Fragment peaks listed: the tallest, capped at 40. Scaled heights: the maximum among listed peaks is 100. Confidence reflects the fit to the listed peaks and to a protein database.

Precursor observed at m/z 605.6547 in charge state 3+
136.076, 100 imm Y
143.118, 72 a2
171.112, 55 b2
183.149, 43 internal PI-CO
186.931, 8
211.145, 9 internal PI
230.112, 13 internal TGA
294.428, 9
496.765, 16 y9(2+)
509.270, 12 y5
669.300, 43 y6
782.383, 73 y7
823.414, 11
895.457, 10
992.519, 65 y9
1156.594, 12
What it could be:
1. AVLTGAFYPILC[Carbamidomethyl]GSAFK (90%)
Molecular formula: C86H131N19O22S; Bond coverage: 5 of 16; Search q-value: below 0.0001; Species: Caulobacter vibrioides

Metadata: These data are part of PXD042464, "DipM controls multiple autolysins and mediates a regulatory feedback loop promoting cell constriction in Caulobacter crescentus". The sample under study is from Caulobacter vibrioides. Protease: trypsin. For these measurements the instrument was Q Exactive Plus and fragmentation was done by HCD.